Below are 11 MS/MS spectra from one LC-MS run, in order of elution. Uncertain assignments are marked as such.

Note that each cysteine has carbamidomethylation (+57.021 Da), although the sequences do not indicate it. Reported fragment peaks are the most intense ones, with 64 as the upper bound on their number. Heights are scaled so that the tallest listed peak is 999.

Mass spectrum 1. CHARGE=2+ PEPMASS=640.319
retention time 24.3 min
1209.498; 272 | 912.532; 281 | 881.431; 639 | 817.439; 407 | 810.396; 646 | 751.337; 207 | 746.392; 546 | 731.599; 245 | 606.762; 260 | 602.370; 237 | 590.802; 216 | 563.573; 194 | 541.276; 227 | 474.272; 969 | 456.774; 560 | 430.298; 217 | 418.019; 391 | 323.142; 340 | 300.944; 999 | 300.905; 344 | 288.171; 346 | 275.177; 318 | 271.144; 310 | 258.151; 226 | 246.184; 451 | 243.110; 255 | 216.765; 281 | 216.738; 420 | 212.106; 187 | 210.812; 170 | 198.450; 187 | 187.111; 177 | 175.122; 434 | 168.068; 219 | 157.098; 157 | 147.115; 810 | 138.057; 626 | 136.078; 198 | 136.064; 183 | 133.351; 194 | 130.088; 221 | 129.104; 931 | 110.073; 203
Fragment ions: a2+ = 129.104; y1-NH3+ = 130.088; y1+ = 147.115; b2+ = 157.098; y2-NH3+ = 258.151; b3+ = 271.144; y2+ = 275.177; b6+ = 541.276; y7-CH4SO+ = 746.392; y7+ = 810.396; y8-CH4SO+ = 817.439; y8+ = 881.431
Best match: VGNQAAM[+15.9949]M[+15.9949]GIQK
Probability correct: 0.95
Not ruled out: none
Monoisotopic mass: 1278.6060 Da

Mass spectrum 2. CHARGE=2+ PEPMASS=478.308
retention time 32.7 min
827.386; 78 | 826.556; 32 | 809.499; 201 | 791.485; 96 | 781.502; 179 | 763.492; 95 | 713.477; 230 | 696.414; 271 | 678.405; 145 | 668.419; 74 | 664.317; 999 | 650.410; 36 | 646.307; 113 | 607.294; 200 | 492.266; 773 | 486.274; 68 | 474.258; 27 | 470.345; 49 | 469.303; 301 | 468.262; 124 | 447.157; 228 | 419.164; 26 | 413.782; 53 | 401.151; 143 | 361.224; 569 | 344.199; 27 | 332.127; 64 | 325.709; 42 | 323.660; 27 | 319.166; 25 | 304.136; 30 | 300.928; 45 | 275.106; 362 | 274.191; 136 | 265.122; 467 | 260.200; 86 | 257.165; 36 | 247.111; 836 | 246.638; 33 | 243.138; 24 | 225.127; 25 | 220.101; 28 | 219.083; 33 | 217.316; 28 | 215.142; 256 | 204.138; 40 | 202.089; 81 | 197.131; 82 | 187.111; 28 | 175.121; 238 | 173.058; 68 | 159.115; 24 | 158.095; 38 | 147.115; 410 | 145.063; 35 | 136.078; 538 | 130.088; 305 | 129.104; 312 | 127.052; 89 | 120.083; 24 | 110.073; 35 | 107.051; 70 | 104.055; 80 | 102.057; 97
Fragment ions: a1+ = 102.057; y1-H2O+ = 129.104; y1-NH3+ = 130.088; y1+ = 147.115; a2+ = 215.142; b2-H2O+ = 225.127; b2+ = 243.138; y2+ = 260.200; y7++ = 413.782; b4-H2O+ = 468.262; parent-H2O++ = 469.303; y4+ = 470.345; b4+ = 486.274; a6+ = 668.419; b6-H2O+ = 678.405; b6+ = 696.414; y6+ = 713.477; a7+ = 781.502; b7-H2O+ = 791.485; b7+ = 809.499; y7+ = 826.556
Best match: ELSRPLIK
Probability correct: 0.85
Not ruled out: other 0.15
Monoisotopic mass: 954.5862 Da
Probable co-eluting peptide: EYGDMSVR, 2+, precursor 478.72. Ions: y1+ = 175.121; y2+ = 274.191; y3+ = 361.224; y4+ = 492.266; y5+ = 607.294; y6+ = 664.317; y7+ = 827.386

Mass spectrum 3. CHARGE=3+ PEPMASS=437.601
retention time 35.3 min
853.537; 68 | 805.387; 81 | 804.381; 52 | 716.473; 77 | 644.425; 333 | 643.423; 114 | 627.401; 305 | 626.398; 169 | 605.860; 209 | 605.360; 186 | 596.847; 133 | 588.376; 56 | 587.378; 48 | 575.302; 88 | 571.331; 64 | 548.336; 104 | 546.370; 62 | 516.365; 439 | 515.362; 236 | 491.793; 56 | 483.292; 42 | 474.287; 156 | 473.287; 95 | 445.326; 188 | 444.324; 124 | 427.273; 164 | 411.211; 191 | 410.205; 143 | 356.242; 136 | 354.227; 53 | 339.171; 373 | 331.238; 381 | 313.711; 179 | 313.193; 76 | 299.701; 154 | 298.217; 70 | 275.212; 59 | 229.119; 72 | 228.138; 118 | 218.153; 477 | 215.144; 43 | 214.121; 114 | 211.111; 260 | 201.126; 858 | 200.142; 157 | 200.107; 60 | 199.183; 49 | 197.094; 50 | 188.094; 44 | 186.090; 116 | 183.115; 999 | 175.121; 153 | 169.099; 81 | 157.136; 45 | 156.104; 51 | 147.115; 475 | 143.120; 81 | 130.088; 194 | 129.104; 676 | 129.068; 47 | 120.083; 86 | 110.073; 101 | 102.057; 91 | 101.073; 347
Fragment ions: imm(H) = 110.073; y1-H2O+ = 129.104; y1-NH3+ = 130.088; y1+ = 147.115; b2-H2O+ = 183.115; y2-H2O+ = 200.142; b2+ = 201.126; y2+ = 218.153; internal ILA = 298.217; y3+ = 331.238; y4+ = 444.324; y9++ = 491.793
Best match: TVKTHVSNILAK
Probability correct: 0.90
Not ruled out: none
Monoisotopic mass: 1309.7718 Da

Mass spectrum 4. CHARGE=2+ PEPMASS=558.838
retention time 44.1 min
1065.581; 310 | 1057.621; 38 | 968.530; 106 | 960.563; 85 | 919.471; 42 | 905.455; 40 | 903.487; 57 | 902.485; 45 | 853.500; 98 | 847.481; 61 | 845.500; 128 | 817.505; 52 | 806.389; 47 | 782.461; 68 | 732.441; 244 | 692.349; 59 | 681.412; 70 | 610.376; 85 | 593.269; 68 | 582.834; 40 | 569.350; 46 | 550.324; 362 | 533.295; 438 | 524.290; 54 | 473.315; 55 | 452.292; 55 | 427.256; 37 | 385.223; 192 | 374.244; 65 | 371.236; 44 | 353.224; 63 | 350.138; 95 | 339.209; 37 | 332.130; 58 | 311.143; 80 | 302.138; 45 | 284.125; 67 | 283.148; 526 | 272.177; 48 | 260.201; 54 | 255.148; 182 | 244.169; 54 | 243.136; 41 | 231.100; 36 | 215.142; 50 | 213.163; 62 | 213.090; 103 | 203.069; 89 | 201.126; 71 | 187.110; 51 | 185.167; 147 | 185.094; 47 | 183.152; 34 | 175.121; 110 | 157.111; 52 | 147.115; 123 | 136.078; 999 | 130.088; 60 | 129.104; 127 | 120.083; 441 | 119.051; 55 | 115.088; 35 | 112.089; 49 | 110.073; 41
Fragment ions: -
Best match: not identified

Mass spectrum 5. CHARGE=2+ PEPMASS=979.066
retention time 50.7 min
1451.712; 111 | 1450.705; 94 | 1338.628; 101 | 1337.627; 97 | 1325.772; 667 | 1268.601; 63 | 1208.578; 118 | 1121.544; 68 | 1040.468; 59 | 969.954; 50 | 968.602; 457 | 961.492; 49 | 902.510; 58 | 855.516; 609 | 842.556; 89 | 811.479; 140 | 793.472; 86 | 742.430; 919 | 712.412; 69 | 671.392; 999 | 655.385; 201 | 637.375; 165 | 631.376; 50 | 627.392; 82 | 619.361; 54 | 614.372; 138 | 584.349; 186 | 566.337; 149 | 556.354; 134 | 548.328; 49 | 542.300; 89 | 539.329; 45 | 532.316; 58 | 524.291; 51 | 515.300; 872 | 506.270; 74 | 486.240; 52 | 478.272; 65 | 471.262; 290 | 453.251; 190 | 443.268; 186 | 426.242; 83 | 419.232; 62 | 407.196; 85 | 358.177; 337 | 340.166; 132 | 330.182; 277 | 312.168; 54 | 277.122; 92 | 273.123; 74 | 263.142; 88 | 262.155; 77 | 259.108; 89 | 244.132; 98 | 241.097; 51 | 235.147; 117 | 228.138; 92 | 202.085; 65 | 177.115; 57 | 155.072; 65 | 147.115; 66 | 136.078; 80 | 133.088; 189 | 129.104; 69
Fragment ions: -
Best match: no reliable match

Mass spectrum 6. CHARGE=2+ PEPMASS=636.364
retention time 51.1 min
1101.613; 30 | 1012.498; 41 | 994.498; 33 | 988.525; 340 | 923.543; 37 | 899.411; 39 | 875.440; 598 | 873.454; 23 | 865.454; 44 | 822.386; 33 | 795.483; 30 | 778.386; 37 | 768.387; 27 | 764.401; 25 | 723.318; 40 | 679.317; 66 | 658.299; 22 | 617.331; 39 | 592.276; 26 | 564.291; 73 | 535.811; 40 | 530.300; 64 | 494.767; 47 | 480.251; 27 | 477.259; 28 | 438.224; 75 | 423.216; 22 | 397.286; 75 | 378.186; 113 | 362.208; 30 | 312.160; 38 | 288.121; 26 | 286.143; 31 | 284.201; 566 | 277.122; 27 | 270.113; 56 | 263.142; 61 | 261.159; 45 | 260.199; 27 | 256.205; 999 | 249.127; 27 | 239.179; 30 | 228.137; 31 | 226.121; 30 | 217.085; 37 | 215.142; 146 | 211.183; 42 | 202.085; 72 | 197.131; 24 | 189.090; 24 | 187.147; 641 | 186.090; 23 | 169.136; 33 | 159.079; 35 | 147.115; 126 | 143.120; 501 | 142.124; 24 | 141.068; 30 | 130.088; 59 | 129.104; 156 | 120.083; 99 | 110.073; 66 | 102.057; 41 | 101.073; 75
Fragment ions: -
Best match: no confident match

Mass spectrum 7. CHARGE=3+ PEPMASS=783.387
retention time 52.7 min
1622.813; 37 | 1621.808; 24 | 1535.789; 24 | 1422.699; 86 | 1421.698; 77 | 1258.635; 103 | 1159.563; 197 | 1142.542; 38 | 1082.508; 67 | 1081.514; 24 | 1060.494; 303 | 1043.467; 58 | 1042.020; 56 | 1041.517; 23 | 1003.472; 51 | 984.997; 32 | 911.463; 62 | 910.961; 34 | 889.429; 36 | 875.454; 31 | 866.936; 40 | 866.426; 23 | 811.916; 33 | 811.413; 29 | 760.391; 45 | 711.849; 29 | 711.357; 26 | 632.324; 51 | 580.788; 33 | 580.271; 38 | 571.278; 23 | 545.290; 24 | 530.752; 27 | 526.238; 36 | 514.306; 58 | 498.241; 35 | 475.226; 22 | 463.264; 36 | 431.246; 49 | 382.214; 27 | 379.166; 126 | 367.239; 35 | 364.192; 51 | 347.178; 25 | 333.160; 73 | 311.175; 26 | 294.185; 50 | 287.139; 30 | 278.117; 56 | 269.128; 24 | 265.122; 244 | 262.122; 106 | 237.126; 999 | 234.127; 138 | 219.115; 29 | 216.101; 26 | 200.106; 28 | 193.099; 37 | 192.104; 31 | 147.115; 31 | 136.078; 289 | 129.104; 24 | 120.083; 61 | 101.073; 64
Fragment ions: -
Best match: no peptide assigned

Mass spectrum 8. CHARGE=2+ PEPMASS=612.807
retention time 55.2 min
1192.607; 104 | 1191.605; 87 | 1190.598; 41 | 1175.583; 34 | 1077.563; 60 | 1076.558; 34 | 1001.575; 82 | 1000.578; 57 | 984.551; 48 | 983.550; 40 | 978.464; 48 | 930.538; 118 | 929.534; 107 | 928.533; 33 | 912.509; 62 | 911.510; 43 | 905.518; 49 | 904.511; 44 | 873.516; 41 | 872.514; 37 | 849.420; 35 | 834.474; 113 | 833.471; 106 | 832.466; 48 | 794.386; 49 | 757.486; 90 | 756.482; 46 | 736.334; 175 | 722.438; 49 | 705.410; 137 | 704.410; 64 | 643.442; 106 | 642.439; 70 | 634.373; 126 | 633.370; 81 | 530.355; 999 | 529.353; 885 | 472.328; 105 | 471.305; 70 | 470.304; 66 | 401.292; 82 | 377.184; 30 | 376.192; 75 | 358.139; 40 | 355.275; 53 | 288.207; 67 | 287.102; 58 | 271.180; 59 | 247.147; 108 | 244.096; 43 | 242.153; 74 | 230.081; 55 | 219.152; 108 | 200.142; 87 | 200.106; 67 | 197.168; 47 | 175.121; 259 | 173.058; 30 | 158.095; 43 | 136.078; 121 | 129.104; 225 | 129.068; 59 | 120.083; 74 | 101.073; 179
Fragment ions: -
Best match: unknown

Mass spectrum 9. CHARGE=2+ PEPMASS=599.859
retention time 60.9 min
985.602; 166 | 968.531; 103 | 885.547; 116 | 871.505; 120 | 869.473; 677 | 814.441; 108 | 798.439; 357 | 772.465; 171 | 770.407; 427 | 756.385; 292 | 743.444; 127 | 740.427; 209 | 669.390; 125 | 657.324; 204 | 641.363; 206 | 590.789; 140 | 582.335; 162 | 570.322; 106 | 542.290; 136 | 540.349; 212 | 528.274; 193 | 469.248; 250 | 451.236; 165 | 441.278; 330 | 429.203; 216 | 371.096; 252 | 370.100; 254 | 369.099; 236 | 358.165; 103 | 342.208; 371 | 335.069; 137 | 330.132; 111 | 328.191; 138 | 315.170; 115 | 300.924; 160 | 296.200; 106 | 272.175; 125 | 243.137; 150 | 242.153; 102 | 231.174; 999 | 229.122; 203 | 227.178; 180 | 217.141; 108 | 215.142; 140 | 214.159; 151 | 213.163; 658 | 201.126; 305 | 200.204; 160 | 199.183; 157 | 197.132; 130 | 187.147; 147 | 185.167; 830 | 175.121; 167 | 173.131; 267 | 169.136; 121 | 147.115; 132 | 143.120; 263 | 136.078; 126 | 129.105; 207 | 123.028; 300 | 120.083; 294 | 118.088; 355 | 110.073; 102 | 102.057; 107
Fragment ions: imm(E) = 102.057; y1+ = 118.088; a2+ = 185.167; b2+ = 213.163; y2+ = 231.174; internal VEV = 328.191; internal EEA = 330.132; b3+ = 342.208; internal VEE = 358.165; internal VEEA = 429.203; b4+ = 441.278; b5+ = 540.349; y6-H2O+ = 641.363; b6+ = 669.390; y7-H2O+ = 740.427; b7+ = 798.439; b8+ = 869.473
Best match: LVEVVEEAVIV
Probability correct: 0.99
Not ruled out: none
Monoisotopic mass: 1197.6857 Da

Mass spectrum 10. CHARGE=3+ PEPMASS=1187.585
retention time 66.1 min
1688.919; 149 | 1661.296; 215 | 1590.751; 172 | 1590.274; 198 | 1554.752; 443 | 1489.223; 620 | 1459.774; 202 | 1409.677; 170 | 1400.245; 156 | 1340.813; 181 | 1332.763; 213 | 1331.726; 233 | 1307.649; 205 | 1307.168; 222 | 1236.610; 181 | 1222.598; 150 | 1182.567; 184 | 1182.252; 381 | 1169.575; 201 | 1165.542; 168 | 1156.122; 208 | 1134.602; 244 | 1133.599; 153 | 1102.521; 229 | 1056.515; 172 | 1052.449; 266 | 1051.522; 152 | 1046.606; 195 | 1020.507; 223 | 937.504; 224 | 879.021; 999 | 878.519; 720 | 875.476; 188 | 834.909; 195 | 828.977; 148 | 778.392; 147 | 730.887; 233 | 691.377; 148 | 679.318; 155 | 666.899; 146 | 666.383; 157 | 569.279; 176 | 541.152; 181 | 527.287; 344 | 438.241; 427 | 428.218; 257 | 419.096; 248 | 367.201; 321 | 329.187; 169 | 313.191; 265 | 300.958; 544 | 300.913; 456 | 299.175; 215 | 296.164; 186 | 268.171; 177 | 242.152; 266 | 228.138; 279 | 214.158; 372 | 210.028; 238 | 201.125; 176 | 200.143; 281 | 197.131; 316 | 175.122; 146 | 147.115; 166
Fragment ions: -
Best match: none found

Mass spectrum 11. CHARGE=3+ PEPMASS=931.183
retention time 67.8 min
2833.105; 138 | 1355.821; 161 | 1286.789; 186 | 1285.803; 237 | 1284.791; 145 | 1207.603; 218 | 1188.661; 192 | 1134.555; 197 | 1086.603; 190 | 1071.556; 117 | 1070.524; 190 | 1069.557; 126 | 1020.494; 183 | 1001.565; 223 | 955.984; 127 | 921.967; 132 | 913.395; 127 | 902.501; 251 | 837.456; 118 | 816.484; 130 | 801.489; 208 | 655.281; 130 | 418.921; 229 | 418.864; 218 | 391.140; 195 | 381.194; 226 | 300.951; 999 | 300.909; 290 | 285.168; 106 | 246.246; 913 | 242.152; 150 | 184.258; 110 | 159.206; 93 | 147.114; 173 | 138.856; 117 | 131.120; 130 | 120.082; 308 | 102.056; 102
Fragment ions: -
Best match: no reliable match

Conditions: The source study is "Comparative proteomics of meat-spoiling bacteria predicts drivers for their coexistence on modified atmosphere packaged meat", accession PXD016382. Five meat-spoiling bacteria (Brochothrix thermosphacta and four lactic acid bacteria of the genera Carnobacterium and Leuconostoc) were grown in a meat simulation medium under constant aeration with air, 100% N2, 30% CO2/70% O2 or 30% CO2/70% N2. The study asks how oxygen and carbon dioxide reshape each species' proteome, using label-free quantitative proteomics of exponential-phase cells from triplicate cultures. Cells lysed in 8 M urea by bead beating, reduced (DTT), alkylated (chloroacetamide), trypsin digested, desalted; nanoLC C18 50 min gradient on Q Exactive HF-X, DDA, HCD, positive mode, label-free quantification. Recorded for this sample: material: bacterial cells; medium: meat simulation medium; time: exponential growth phase. Proteins were cut into peptides with trypsin. MS/MS on Q Exactive HF-X, fragmentation by HCD.